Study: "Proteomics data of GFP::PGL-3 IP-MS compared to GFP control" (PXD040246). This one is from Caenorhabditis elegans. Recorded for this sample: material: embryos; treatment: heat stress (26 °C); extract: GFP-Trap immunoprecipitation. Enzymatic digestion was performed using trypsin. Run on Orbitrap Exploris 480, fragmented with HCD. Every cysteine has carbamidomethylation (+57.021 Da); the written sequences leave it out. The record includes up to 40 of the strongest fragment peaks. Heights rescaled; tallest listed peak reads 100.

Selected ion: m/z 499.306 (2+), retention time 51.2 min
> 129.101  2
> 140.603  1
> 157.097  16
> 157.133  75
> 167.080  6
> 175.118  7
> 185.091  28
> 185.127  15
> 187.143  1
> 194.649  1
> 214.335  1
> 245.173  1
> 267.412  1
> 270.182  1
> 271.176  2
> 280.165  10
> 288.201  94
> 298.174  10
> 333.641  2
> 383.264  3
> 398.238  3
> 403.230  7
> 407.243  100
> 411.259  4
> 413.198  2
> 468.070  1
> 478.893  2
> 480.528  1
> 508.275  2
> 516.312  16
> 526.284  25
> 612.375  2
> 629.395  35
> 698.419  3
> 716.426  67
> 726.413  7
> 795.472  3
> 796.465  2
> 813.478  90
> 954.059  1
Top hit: AIPSLLDIR - very high
Mods: none; Elemental formula: C45H80N12O13; Matched intensity: 94%; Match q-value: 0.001; Neutral mass: 996.597 Da; Residues the ladder does not order: A1-I2
Matched peaks: 175.118 -> y1, 288.201 -> y2, 403.230 -> y3, 516.312 -> y4, 629.395 -> y5, 716.426 -> y6, 813.478 -> y7, 407.243 -> y7^2, 185.127 -> b2, 271.176 -> y2-NH3, 698.419 -> y6-H2O, 795.472 -> y7-H2O, 398.238 -> y7-H2O^2, 157.133 -> a2, 157.097 -> PS-CO internal, 167.080 -> PS-H2O internal, 185.091 -> PS internal, 280.165 -> IPS-H2O internal, 298.174 -> IPS internal, 411.259 -> IPSL internal, 526.284 -> PSLLD internal